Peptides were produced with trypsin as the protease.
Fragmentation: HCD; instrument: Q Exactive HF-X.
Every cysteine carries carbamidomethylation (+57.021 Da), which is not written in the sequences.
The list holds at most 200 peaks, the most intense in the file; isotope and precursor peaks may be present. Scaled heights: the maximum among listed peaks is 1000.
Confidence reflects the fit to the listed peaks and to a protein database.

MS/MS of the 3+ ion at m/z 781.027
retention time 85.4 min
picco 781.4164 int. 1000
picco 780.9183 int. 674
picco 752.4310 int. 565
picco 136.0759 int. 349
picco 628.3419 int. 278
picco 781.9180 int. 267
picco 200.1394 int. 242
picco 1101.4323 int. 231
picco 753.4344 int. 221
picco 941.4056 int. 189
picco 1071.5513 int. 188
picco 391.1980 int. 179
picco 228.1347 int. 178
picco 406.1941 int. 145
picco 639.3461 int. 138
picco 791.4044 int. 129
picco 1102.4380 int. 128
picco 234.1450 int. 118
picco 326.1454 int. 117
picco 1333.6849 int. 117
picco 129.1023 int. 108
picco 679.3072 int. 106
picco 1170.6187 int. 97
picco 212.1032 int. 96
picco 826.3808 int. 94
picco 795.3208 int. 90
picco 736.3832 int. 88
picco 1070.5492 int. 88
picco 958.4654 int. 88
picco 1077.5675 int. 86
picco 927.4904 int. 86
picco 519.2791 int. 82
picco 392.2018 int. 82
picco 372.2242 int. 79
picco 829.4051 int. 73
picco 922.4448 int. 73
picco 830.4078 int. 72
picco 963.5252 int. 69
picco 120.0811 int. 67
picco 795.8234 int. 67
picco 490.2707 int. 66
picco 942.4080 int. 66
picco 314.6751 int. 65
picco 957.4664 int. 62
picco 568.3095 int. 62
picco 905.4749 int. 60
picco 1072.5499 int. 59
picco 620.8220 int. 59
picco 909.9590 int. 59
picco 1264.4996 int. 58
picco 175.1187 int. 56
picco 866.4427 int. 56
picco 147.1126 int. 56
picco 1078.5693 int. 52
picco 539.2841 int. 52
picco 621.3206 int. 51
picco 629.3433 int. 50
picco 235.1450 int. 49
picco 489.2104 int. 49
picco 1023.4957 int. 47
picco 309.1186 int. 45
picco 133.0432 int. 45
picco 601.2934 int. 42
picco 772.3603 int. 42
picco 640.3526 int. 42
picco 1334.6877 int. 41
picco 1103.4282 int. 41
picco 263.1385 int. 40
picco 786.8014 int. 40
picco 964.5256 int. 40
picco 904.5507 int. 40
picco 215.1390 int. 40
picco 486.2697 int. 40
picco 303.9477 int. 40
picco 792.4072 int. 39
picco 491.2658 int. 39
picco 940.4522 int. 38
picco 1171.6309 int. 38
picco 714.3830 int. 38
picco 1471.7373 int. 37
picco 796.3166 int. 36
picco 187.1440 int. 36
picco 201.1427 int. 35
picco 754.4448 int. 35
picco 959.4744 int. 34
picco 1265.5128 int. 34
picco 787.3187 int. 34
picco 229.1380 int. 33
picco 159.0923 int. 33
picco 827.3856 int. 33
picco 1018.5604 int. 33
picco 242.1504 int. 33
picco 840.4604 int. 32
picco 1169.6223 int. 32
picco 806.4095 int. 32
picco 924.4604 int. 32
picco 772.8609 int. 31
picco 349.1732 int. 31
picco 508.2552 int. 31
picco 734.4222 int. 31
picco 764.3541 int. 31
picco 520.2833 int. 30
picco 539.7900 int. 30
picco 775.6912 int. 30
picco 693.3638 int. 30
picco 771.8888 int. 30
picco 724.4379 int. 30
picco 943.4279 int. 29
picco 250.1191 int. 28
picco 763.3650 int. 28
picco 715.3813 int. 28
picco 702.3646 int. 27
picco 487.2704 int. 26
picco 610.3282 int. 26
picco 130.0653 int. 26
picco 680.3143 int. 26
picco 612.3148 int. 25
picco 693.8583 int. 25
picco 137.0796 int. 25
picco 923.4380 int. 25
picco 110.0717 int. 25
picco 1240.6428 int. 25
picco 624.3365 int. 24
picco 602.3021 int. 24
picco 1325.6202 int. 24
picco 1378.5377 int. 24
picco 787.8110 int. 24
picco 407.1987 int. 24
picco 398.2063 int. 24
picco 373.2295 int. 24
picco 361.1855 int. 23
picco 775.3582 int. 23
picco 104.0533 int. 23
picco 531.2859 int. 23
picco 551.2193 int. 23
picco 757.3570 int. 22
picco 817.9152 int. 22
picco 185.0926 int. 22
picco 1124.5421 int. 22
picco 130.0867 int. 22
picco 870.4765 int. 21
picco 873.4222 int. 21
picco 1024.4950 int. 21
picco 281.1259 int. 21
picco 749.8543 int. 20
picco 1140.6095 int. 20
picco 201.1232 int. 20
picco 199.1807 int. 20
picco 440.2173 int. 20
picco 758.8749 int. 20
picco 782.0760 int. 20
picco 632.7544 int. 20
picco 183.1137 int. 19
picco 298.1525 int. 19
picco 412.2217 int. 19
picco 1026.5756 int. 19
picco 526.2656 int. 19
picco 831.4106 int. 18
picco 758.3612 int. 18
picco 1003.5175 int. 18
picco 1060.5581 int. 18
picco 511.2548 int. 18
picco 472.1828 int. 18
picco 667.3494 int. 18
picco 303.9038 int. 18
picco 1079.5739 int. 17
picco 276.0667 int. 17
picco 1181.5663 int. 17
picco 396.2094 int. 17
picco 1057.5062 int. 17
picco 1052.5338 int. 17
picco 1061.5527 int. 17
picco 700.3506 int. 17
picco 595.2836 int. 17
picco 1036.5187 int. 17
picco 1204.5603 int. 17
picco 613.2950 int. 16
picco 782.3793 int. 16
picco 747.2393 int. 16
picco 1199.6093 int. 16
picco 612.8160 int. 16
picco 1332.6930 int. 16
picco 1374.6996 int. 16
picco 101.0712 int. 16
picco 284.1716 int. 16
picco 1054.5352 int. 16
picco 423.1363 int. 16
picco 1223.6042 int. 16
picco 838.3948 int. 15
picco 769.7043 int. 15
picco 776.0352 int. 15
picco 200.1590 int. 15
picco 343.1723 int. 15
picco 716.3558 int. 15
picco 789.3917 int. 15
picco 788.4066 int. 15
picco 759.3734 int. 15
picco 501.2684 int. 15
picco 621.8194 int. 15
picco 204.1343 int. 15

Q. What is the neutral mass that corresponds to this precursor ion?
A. 2340.059 Da, the result of (m/z minus 1.00728) times 3.

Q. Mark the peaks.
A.
* 147.1126 = y1 +K
* 234.1450 = y2 +S
* 349.1732 = y3 +D
* 406.1941 = y4 +G
* 519.2791 = y5 +L
* 679.3072 = y6 +C
* 826.3808 = y7 +F
* 941.4056 = y8 +D
* 1101.4323 = y9 +C
* 551.2193 = y9++
* 1264.4996 = y10 +Y
* 632.7544 = y10++
* 1378.5377 = y11 +N
* 795.3208 = y13++ +PN
* 398.2063 = b4
* 568.3095 = b6 +GL
* 639.3461 = b7 +A
* 752.4310 = b8 +L
* 963.5252 = b10 +PN
* 1077.5675 = b11 +N
* 539.2841 = b11++
* 1240.6428 = b12 +Y
* 620.8220 = b12++
* 129.1023 = y1-H2O
* 130.0867 = y1-NH3
* 501.2684 = y5-H2O
* 786.8014 = y13-NH3++
* 734.4222 = b8-H2O
* 1223.6042 = b12-NH3
* 612.3148 = b12-NH3++
* 724.4379 = a8
* 775.3582 = parent-NH3+++
* 212.1032 = int. PN
* 242.1504 = int. GLA
* 276.0667 = int. CD
* 326.1454 = int. PNN
* 423.1363 = int. CDF
* 489.2104 = int. PNNY
* 120.0811 = imm(F)
* 133.0432 = imm(C(cam))
* 136.0759 = imm(Y)
* 137.0796 = imm(Y) 13C
* 407.1987 = y4 13C
* 520.2833 = y5 13C
* 539.7900 = b11++ 13C
* 612.8160 = b12-NH3++ 13C
* 621.3206 = b12++ 13C
* 621.8194 = b12++ 13C2
* 640.3526 = b7 13C
* 680.3143 = y6 13C
* 753.4344 = b8 13C
* 754.4448 = b8 13C2
* 775.6912 = parent-NH3+++ 13C
* 795.8234 = y13++ 13C
* 827.3856 = y7 13C
* 942.4080 = y8 13C
* 964.5256 = b10 13C
* 1078.5693 = b11 13C
* 1079.5739 = b11 13C2
* 1102.4380 = y9 13C
* 1265.5128 = y10 13C

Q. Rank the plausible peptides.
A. KGPDGLALPNNYCDFCLGDSK
Confidence: 0.99
Looks chimeric with: NIYVLQDLDNPGAK [z=2] - b2 228.1347, y4 372.2242, b3 391.1980, y5 486.2697, y6 601.2934, y7 714.3830, y8 829.4051, y9 957.4664, y10 1070.5492, y11 1169.6223